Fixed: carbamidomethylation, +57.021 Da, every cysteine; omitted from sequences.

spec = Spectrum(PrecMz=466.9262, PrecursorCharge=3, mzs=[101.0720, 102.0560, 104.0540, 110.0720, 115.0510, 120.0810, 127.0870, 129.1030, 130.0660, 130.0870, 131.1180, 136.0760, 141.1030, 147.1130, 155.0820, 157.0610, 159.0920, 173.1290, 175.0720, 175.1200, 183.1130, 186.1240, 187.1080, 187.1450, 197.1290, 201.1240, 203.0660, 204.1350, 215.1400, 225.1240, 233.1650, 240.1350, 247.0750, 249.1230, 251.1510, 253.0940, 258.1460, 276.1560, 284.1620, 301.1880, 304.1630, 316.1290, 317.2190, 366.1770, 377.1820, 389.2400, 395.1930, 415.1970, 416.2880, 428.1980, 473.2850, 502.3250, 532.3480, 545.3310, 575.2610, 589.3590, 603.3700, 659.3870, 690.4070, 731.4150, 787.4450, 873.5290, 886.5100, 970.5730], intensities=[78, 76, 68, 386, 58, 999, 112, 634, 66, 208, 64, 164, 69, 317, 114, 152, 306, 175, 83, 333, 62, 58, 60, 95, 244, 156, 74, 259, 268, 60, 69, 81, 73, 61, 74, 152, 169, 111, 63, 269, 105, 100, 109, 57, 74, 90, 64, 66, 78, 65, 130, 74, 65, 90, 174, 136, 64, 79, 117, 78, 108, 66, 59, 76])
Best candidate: FLDHVQSVANIR
Conf.: 80%
Alternatives: TLPGDPAYVAPIGK (prob. 10%)
Another sequence also explains some of the peaks.
Measured neutral mass: 1397.757 Da
Ions assigned (first sequence): 175.1200 = y1+, 473.2850 = y4+, 659.3870 = y6+, 787.4450 = y7+, 886.5100 = y8+, 233.1650 = a2+, 240.1350 = internal SVA-H2O, 258.1460 = internal SVA, 366.1770 = internal LDH, 101.0720 = immonium Q, 110.0720 = immonium H, 120.0810 = immonium F

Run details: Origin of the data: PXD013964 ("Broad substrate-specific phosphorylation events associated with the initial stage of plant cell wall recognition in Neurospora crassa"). Sampled organism(s): Neurospora crassa. Experimental condition: strain: FGSC 2489; genotype: wild type; medium: Vogel's salts, pre-grown on 2% sucrose; treatment: cellobiose; dose: 0.5%; time: 2 minute. The protease here was trypsin. Source instrument: Q Exactive.